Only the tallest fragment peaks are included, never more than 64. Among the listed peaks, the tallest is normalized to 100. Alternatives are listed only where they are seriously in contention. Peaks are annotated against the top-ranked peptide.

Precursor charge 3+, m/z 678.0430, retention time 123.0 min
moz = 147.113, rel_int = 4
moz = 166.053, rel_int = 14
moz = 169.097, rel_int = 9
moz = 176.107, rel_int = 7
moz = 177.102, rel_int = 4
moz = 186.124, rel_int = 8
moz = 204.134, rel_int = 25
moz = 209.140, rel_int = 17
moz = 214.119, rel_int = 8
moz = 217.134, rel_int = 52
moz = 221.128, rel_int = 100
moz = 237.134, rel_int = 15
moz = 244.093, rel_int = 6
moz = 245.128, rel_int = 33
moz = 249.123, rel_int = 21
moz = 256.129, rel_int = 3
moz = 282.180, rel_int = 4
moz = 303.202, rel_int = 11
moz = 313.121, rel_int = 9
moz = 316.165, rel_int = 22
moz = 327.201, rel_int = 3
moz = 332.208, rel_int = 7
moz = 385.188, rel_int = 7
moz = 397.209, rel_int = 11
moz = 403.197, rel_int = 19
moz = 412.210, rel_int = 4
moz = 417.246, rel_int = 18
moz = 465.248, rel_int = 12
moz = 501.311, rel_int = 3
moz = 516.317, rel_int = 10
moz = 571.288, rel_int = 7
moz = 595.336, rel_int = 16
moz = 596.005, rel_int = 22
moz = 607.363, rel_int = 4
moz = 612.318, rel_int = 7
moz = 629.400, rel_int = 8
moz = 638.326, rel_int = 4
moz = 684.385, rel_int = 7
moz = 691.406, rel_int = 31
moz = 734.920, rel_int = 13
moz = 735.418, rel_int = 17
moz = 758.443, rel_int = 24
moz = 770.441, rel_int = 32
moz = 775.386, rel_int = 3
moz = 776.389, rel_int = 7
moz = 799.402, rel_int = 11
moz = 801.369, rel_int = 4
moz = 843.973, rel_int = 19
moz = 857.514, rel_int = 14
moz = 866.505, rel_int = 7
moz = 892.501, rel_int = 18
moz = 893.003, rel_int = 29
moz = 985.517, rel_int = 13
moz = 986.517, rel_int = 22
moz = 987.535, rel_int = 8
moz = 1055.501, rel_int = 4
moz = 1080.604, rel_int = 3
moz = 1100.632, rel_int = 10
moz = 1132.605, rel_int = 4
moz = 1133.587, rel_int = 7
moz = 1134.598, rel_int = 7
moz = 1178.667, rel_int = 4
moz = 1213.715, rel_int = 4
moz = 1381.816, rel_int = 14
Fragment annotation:
y1 +K 147.113
y2 +G 204.134
y3 +V 303.202
y4 +N 417.246
y5 +V 516.317
y6 +I 629.400
y7 +E 758.443
y8 +V 857.514
y10 +DK 1100.632
y11 +L 1213.715
y11++ 607.363
y13 +PA 1381.816
y13++ 691.406
y14++ +S 734.920
y15++ +A 770.441
y16++ +F 843.973
y17++ +P 892.501
y17+++ 595.336
b2 +TF 249.123
y2-H2O 186.124
a2 221.128
internal PA 169.097
internal VN 214.119
internal FP-CO 217.134
internal FP 245.128
internal ASP 256.129
internal PAL 282.180
internal PFA 316.165
internal IVN 327.201
internal PALD 397.209
internal PFAS 403.197
internal PFASPA 571.288
y14++ 13C 735.418
y17++ 13C 893.003
Call: TFPFASPALDKVEIVNVGK
Confidence: likely, 70%
Runners-up: TFPFASPALDKVELVNVGK (unlikely, 25%)

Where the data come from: Sample details: organism: Bdellovibrio bacteriovorus; material: cells; extract: whole cell extract; method: Q Exactive, HCD, 120 min gradient. Proteins were cut into peptides with trypsin. For these spectra the fragmentation method was HCD.